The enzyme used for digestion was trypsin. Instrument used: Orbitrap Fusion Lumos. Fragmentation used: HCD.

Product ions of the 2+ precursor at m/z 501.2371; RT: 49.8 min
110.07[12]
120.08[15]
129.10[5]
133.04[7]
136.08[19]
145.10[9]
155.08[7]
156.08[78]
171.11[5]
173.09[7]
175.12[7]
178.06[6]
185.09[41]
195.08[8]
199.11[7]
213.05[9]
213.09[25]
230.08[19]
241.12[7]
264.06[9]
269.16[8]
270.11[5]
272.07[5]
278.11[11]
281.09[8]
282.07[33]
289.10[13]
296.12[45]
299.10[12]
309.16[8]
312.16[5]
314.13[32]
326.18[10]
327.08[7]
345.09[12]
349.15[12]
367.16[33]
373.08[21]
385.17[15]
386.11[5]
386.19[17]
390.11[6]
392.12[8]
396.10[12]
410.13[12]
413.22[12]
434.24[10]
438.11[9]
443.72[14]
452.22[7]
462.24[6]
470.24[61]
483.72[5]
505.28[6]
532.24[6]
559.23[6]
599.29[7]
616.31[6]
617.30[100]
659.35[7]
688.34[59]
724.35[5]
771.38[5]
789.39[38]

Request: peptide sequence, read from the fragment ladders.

The 2+ precursor at m/z 501.2371 corresponds to a neutral mass of 1000.460 Da.

y ladder (C-terminus first), start = water + proton (19.018):
y1 156.08: +137.06 = H
y2 269.16: +113.08 = L/I
y3 326.18: +57.02 = G
y4 413.22: +87.04 = S
y5 470.24: +57.02 = G
y6 617.30: +147.06 = F
y7 688.34: +71.04 = A
y8 789.39: +101.05 = T
Subtracting the last y ion from MH+: 212.08 = a gap, perhaps D + P

b ions in order from the N-terminus, measured from a proton (1.007):
b2 213.09: +212.08 = a gap, perhaps D + P
b3 314.13: +101.04 = T
b4 385.17: +71.04 = A
b5 532.24: +147.07 = F

Putting the steps together: [gap 212.08]TAFGSGLH. This is not a full sequence. Read L as L or I.

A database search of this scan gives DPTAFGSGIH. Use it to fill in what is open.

212.08 = DP (calculated 212.080)
Calculated mass 1000.461 Da; observed 1000.460 Da.

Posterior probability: 99%
Labelled peaks: 110.07 H immonium | 120.08 F immonium | 145.10 TA-CO internal | 155.08 TA-H2O internal | 156.08 y1 | 171.11 GI internal | 173.09 TA internal | 185.09 a2 | 195.08 b2-H2O | 199.11 PT internal | 213.09 b2 | 269.16 y2 | 296.12 b3-H2O | 309.16 y6++ | 314.13 b3 | 326.18 y3 | 349.15 FGSG internal | 367.16 b4-H2O | 385.17 b4 | 386.19 y8-H2O++ | 413.22 y4 | 443.72 y9++ | 452.22 y5-H2O | 470.24 y5 | 532.24 b5 | 599.29 y6-H2O | 617.30 y6 | 688.34 y7 | 771.38 y8-H2O | 789.39 y8